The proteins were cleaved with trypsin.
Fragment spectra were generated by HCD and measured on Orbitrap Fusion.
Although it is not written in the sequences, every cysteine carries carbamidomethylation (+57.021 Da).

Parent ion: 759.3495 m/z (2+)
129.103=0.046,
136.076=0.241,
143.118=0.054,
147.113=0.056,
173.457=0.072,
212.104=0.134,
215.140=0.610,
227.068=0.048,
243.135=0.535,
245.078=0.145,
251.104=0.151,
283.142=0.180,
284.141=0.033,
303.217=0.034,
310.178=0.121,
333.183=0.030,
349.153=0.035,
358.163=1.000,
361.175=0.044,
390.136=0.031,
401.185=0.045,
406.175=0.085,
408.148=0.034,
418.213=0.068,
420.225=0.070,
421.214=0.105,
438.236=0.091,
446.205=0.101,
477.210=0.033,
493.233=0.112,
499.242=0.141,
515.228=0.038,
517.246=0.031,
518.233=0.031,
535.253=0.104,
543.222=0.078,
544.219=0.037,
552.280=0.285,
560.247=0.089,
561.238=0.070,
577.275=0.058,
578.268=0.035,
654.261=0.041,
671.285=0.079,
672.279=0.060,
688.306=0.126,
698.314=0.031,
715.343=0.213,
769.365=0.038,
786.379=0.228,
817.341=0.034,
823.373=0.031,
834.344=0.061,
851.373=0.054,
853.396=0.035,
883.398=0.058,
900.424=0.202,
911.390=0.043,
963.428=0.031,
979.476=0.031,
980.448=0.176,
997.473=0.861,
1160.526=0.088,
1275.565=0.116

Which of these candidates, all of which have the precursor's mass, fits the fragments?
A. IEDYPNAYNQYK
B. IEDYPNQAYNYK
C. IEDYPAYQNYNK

(A)
Matched b and y ion counts: 12 for A, 10 for B and 9 for C.

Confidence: 99%
Annotation:
- 129.103: y1-18
- 136.076: imm. Y
- 147.113: y1
- 212.104: int. PN
- 215.140: a2
- 227.068: int. ED-18
- 243.135: b2
- 245.078: int. ED
- 283.142: int. PNA
- 310.178: y2
- 349.153: int. NAY
- 358.163: b3
- 406.175: int. YNQ
- 420.225: y3-18
- 421.214: y3-17
- 438.236: y3
- 446.205: int. YPNA
- 477.210: int. AYNQ
- 499.242: y8^2
- 535.253: y4-17
- 552.280: y4
- 560.247: int. PNAYN
- 688.306: int. PNAYNQ
- 698.314: y5-17
- 715.343: y5
- 786.379: y6
- 883.398: y7-17
- 900.424: y7
- 980.448: y8-17
- 997.473: y8
- 1275.565: y10